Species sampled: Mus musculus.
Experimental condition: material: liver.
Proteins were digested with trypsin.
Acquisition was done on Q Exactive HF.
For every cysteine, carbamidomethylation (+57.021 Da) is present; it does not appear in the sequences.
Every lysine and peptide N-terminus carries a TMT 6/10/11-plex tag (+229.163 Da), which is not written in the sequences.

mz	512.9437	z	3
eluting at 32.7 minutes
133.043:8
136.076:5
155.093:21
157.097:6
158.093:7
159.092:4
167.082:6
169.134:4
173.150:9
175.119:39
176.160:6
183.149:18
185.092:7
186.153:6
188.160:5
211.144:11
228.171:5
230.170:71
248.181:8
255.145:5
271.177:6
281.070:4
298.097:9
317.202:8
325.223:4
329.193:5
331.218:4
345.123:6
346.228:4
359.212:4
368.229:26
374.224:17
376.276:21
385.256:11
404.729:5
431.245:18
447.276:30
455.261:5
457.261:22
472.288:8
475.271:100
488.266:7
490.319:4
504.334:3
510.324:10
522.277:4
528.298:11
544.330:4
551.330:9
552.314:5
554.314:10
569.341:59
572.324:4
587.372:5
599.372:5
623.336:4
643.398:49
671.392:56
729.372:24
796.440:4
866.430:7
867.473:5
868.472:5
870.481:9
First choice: SGTPVHCPSPIR (firm)
Formula: C63[13C]4H110N19[15N]O19S; Error: +0.7 ppm; Backbone bonds with an ion: 10 of 11; Protein match: BAG family molecular chaperone regulator 3 (Bag3, Q9JLV1); Protein positions: 289-300; Taxon: Mus musculus; Precursor neutral mass: 1535.809 Da
Peaks accounted for: C(cam) immonium at 133.043, int(PS-CO) at 157.097, y1-NH3 at 158.093, int(PS-H2O) at 167.082, y1 at 175.119, int(PI-CO) at 183.149, int(PS) at 185.092, int(PI) at 211.144, cleaved tag at 230.170, y2-NH3 at 271.177, int(HC) at 298.097, b1 at 317.202, int(CPS) at 345.123, a2 at 346.228, y3-NH3 at 368.229, b2 at 374.224, y3 at 385.256, b6++ at 404.729, a3 at 447.276, y4-NH3 at 455.261, b3-H2O at 457.261, y4 at 472.288, b3 at 475.271, a4 at 544.330, y5-H2O at 551.330, y5-NH3 at 552.314, b4-H2O at 554.314, y5 at 569.341, b4 at 572.324, a5 at 643.398, b5 at 671.392, y6 at 729.372, y7 at 866.430